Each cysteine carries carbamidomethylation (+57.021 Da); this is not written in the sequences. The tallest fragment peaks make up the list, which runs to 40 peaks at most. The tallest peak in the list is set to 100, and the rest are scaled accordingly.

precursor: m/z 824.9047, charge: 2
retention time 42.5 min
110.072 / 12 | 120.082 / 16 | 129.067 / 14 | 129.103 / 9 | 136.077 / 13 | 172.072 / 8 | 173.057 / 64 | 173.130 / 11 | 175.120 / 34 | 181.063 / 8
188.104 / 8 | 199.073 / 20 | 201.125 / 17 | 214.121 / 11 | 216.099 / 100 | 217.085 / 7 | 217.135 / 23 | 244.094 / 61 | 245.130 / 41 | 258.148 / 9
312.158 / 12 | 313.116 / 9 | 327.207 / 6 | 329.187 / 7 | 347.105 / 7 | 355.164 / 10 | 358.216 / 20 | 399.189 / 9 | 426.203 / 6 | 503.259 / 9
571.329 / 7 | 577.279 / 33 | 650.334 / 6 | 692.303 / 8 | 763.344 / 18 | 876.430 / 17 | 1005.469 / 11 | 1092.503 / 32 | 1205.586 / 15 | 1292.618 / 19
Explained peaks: 129.067 (internal GA), 173.057 (b2), 173.130 (internal LS-28), 175.120 (y1), 199.073 (internal SE-18), 201.125 (internal LS), 216.099 (a3), 217.085 (internal SE), 244.094 (b3), 347.105 (internal ADC), 426.203 (b5-18), 577.279 (y4), 692.303 (y5), 763.344 (y6), 876.430 (y7), 1005.469 (y8), 1092.503 (y9), 1205.586 (y10), 1292.618 (y11)
Top candidate: DGALSLSEIADCLER
P(correct): 99%
Mods: only the fixed ones | Molecular formula: C67H113N19O27S | Calculated mass: 1647.7774 Da | Error: +10.6 ppm | Intensity explained: 66% | Bonds covered: 11 of 14 | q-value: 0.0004 | Neutral mass: 1647.795 Da | Residues whose order the peaks leave open: D1-G2, C12-E14

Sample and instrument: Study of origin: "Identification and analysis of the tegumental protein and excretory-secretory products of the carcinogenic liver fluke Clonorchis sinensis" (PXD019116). The study covers Rattus norvegicus and Clonorchis sinensis. Proteome characterisation of adult Clonorchis sinensis liver flukes, a carcinogenic parasite, to find excretory-secretory products, tegument proteins and outer surface proteins. Three fractions were each analysed once: 6-h culture supernatant, sequentially extracted tegument, and surface-biotinylated proteins purified by streptavidin. Sample conditions: time: adult stage. Protein cleavage by trypsin. Acquisition was done on LTQ Orbitrap Elite.